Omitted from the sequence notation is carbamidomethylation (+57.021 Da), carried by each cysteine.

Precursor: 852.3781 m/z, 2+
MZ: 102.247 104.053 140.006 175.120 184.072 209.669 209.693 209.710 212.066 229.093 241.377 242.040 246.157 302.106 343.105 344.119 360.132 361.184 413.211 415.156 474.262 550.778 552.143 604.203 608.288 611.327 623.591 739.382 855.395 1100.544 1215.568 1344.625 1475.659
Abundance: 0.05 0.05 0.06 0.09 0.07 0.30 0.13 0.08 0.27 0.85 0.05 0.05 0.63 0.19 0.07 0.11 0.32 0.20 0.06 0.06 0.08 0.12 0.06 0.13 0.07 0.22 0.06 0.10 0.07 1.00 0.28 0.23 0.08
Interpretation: NNMEDPTYQHIDAR (confidence 99%)
Mods: none
Formula: C70H106N22O26S
Backbone bonds with an ion: 10 of 13
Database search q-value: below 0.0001
Measured neutral mass: 1702.742 Da
Assigned peaks: 104.053 = M immonium, 175.120 = y1, 212.066 = b2-NH3, 229.093 = b2, 246.157 = y2, 343.105 = b3-NH3, 360.132 = b3, 361.184 = y3, 474.262 = y4, 550.778 = y9²⁺, 604.203 = b5, 608.288 = y10²⁺, 611.327 = y5, 739.382 = y6, 1100.544 = y9, 1215.568 = y10, 1344.625 = y11, 1475.659 = y12

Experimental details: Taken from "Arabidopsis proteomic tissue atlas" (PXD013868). The sample was prepared from Arabidopsis thaliana. Proteins were cut into peptides with trypsin. How were the spectra acquired? On Q Exactive HF, using HCD.